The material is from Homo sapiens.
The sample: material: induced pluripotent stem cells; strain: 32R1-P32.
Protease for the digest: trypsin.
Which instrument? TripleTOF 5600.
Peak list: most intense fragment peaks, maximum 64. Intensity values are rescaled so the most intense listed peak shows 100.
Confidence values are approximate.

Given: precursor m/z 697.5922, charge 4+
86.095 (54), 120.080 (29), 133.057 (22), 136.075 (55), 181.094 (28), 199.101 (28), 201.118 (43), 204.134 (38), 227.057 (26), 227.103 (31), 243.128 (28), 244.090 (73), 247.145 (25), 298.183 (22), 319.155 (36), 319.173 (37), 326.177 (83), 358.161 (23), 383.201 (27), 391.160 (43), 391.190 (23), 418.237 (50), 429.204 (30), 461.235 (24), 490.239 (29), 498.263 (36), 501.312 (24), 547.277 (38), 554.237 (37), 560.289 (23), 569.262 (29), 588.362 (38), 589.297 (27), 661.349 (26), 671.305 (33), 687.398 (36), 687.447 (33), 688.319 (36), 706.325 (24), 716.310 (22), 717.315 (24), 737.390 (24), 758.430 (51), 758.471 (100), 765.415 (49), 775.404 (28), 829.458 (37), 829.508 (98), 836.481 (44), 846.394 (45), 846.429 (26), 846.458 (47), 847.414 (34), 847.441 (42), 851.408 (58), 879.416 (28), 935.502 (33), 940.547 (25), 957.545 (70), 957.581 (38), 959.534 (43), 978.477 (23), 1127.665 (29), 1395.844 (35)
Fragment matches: 204.134 = y2, 319.155 = y3, 418.237 = y4, 547.277 = y5, 846.429 = y8, 244.090 = b2, 391.160 = b3, 86.095 = Imm-L/I, 120.080 = Imm-F, 136.075 = Imm-Y
Peptide call: DQFPEVYVPTVFENYIADIEVDGK
P(correct): 90%
Could also be: none in contention
Modified residues: none | Molecular formula: C129H187N27O42 | Theoretical neutral mass: 2786.3327 Da | Precursor error: +2.5 ppm | Intensity explained: 18% | Bond coverage: 7 of 23 | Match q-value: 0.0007 | Protein match: Rho-related GTP-binding protein RhoC (RHOC, P08134) | Taxon: Homo sapiens | Observed mass: 2786.340 Da